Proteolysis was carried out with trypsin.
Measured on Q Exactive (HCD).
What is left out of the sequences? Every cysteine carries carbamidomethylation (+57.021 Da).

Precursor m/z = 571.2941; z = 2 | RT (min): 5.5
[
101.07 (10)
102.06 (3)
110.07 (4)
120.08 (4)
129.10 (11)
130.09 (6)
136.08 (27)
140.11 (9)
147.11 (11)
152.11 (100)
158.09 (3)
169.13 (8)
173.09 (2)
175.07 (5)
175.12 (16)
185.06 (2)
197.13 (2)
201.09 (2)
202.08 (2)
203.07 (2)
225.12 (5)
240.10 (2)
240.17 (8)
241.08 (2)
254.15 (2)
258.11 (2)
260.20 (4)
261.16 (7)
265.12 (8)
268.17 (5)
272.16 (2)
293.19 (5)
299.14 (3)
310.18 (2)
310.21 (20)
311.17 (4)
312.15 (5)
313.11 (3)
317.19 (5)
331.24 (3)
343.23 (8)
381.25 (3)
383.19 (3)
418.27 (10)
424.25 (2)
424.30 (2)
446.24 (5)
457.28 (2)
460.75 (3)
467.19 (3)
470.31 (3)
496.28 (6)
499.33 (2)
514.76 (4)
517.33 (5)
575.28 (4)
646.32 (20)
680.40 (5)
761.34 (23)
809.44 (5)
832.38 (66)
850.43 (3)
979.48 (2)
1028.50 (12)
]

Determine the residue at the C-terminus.
Arginine, symbol R.

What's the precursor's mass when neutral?
Computed: 1140.574 Da. Method: (m/z − 1.00728) × 2.

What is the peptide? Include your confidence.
{"IK[Crotonyl]ADAEEAAR": "99%"}

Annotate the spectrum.
102.06 is E immonium; 158.09 is y1-NH3; 175.12 is y1; 258.11 is internal ADA; 293.19 is b2-NH3; 310.21 is b2; 317.19 is y3; 381.25 is b3; 383.19 is internal K[Crotonyl]AD; 446.24 is y4; 514.76 is y9++; 575.28 is y5; 646.32 is y6; 761.34 is y7; 832.38 is y8; 1028.50 is y9

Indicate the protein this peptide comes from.
Glycine--tRNA ligase beta subunit (glyS, P67031), residues 226 to 235.